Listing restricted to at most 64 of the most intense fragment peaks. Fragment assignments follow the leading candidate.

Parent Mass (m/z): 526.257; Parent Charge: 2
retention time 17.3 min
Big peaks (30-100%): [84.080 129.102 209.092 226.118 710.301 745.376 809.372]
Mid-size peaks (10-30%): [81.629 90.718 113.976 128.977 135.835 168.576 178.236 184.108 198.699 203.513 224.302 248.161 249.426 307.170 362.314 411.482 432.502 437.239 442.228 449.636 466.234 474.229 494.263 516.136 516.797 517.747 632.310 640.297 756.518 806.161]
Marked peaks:
| m/z | ion |
|---|---|
| 84.080 | imm. K-NH3 |
| 129.102 | y1-H2O |
| 226.118 | b2-NH3 |
| 248.161 | y2 |
| 466.234 | y4 |
| 494.263 | precursor-CH4SO++ |
| 517.747 | precursor-NH3++ |
| 710.301 | y6 |
| 745.376 | y7-CH4SO |
| 809.372 | y7 |
Plausible peptides:
1. NKVEDM(+15.99)ATK	99%
Modifications: oxidation on M6; Explained intensity: 46%; Precursor neutral mass: 1050.499 Da; Order not fixed by the main ion series: N1-K2, E4-D5, M6-A7, T8-K9

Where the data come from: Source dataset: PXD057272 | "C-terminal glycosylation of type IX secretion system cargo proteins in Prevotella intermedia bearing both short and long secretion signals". This one is from Prevotella intermedia ATCC 25611 = DSM 20706. Experimental condition: strain: ATCC 25611; medium: brain-heart infusion and tryptic soy broth with hemin, vitamin K and cysteine; time: 24 h growth. The sample was digested using trypsin. Tandem mass spectra were obtained on Orbitrap Fusion Lumos.